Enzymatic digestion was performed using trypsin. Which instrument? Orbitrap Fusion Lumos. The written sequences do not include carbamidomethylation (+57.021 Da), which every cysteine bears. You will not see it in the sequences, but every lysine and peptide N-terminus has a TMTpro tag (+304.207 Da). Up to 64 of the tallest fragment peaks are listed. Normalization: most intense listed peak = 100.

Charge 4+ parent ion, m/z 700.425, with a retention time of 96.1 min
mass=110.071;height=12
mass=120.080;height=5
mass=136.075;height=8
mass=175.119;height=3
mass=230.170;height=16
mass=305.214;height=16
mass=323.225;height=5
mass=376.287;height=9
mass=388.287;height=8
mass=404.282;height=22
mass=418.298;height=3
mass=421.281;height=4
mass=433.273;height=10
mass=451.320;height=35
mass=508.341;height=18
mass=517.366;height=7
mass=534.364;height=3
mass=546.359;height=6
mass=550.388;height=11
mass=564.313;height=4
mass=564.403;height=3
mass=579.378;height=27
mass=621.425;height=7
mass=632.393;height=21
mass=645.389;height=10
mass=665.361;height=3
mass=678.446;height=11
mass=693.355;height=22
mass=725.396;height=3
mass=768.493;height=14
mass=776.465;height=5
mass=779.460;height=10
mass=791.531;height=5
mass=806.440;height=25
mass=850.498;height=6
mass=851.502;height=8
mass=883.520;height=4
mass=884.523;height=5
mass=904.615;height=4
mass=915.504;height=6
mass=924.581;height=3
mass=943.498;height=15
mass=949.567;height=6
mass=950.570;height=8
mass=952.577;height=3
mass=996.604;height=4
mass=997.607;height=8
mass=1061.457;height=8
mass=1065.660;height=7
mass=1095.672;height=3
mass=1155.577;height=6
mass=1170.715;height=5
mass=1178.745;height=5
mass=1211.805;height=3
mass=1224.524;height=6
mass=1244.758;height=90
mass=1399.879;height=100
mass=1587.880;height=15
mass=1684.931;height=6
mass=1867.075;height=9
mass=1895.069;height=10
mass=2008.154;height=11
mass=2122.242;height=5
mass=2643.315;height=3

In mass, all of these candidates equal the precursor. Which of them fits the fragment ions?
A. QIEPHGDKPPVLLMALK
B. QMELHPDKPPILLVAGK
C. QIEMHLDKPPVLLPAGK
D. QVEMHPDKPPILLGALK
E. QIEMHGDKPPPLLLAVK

B, namely QMELHPDKPPILLVAGK.

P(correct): 0.99
Fragment annotation: imm(H) 110.071, intact tag 305.214, internal PPIL 421.281, b1 433.273, y1 451.320, y2 508.341, internal PPILL 534.364, b2 564.313, y3 579.378, internal PDK 645.389, a3 665.361, y4 678.446, b3 693.355, y5 791.531, b4 806.440, y6 904.615, a5 915.504, b5 943.498, internal PDKPPI 952.577, b7 1155.577, y9 1211.805, b8 1587.880, b9 1684.931, a11 1867.075, b11 1895.069, b12 2008.154
Probably co-isolated: VIDFAVK/2 at m/z 700.44, with b2 517.366, y2 550.388, y3 621.425, b3 632.393, y4 768.493, b4 779.460, b5 850.498, y5 883.520, b6 949.567, y6 996.604